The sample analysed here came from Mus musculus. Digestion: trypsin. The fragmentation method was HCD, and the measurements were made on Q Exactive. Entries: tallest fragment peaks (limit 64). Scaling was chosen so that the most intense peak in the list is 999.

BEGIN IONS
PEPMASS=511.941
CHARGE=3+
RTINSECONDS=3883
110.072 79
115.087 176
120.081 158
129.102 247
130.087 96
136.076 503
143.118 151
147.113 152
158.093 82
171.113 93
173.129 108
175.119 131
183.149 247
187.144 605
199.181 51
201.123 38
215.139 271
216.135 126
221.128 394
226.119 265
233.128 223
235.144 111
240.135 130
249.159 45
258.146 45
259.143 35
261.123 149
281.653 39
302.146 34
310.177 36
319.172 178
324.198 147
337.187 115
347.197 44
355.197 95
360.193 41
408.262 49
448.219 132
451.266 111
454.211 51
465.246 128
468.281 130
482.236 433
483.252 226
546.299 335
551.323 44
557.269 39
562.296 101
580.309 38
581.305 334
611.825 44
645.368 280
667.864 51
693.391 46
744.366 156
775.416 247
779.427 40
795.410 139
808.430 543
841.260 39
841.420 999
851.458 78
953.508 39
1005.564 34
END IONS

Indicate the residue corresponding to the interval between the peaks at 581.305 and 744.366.
Difference 163.061, in line with tyrosine (Y) (residue mass 163.063).

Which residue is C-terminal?
Arginine, symbol R.

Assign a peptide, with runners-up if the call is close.
EKPQPIPYVYGSR
ID confidence: high

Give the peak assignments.
841.420 -> y7, 136.076 -> immonium Y, 482.236 -> y4, 581.305 -> y5, 483.252 -> b4, 233.128 -> b4-H2O++, 319.172 -> y3, 744.366 -> y6, 175.119 -> y1, 240.135 -> b2-H2O, 465.246 -> b4-H2O, 337.187 -> b3-H2O, 451.266 -> internal-KPQP, 562.296 -> b5-H2O, 355.197 -> b3, 158.093 -> y1-NH3, 693.391 -> b6, 258.146 -> b2, 347.197 -> b6++, 360.193 -> internal-PYV, 281.653 -> b5-H2O++, 953.508 -> b8, 580.309 -> b5, 302.146 -> y3-NH3